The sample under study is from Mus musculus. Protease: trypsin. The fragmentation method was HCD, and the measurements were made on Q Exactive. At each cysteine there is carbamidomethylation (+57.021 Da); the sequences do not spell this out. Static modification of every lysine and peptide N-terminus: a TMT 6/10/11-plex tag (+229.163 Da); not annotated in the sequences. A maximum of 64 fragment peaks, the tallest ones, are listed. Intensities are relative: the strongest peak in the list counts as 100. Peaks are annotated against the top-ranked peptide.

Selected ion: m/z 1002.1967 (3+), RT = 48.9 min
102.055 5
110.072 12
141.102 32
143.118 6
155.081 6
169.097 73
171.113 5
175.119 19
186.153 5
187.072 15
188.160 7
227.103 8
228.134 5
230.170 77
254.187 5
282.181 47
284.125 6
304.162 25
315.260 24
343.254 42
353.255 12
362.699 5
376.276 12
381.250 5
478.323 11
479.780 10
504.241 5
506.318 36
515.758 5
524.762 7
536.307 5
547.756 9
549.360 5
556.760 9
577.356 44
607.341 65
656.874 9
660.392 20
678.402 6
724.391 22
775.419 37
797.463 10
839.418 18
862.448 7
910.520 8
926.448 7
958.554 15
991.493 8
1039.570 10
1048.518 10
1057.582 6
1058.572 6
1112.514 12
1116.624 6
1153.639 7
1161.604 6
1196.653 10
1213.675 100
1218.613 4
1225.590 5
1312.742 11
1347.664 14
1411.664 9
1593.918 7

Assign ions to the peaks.
1213.68: y9, 230.17: cleaved tag, 169.10: PA internal, 607.34: y9²⁺, 282.18: PAL internal, 577.36: b3, 343.25: b1, 775.42: b5-CH4SO, 506.32: b2, 141.10: PA-CO internal, 304.16: y2, 315.26: a1, 724.39: b4, 660.39: b4-CH4SO, 175.12: y1, 839.42: b5, 187.07: EG internal, 958.55: y6, 1347.66: b11-CH4SO, 1112.51: b8, 1312.74: y10, 478.32: a2, 797.46: y13²⁺, 1048.52: b8-CH4SO, 1196.65: y9-NH3, 479.78: y6²⁺, 1411.66: b11, 656.87: y10²⁺, 991.49: b7-CH4SO, 227.10: EP internal, 1593.92: y13, 862.45: b6-CH4SO, 926.45: b6, 1161.60: b9-CH4SO, 1116.62: y8, 155.08: PG internal, 284.13: GEP internal, 143.12: GL-CO internal, 381.25: PALV internal, 228.13: GLG internal, 102.06: imm E, 171.11: GL internal, 504.24: y4, 1225.59: b9, 549.36: a3

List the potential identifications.
  IYAM(+15.99)N(+0.98)SEGLGEPALVPGTPKAEER (very strong)

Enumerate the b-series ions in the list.
b1, b2, b3, b4, b5, b6, b8, b9 and b11.